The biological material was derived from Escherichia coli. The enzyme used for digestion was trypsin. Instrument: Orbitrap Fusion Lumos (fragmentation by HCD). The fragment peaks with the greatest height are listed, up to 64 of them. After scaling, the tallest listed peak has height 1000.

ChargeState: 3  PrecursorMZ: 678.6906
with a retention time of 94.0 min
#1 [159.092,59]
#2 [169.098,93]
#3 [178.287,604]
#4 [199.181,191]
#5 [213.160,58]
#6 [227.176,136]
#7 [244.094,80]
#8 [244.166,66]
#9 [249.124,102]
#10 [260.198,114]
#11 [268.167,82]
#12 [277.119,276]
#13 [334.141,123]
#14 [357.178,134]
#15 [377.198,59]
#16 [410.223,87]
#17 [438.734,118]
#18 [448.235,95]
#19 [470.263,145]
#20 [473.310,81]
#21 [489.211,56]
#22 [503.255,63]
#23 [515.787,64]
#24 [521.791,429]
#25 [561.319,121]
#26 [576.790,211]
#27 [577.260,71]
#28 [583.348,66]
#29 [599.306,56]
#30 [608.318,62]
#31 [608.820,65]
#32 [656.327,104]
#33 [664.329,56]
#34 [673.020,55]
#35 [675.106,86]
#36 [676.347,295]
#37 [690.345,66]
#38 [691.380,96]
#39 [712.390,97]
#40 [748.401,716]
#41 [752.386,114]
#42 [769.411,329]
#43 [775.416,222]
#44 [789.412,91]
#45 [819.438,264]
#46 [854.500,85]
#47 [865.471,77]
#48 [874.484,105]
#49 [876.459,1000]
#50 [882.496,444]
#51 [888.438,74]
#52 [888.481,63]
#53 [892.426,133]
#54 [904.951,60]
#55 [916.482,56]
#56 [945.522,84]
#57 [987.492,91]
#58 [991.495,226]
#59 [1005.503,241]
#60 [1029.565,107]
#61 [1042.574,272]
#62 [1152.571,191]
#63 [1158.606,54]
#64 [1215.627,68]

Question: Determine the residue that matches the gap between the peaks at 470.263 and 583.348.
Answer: gap=113.085; residue=leucine or isoleucine (L/I); residue mass=113.084

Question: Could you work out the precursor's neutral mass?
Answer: Evaluating 3 × (m/z − 1.00728) gives 2033.050 Da.

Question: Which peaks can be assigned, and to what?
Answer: 876.459 y8, 748.401 y6, 882.496 b8, 769.411 b7, 277.119 FE internal, 819.438 y7, 1005.503 y9, 576.790 y10^2, 1152.571 y10, 199.181 a2, 470.263 b4, 227.176 b2, 357.178 INE internal, 334.141 FEG internal, 438.734 y8^2, 752.386 b7-NH3, 260.198 y2, 1029.565 b9, 249.124 FE-CO internal, 712.390 b6, 691.380 y5, 987.492 y9-H2O, 410.223 y7^2, 854.500 a8, 473.310 y4, 244.094 NE internal, 865.471 b8-NH3, 1215.627 b11, 583.348 b5, 503.255 y9^2, 159.092 imm. W, 213.160 VI internal, 489.211 GW(diox)NV internal, 673.020 p-NH3^3, 1158.606 b10

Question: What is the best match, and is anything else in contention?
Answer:
- IINELEGIFEGAGW(diox)NVIK, probability 90%

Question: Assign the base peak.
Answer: The peak at m/z 876.459 belongs to y8, i.e. the last 8 residues (GAGWNVIK), charge 1+.

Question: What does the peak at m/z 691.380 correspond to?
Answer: The peak at m/z 691.380 is y5: the last 5 residues (WNVIK), charge 1+.

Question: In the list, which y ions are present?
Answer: y2, y4, y5, y6, y7, y8, y9 and y10.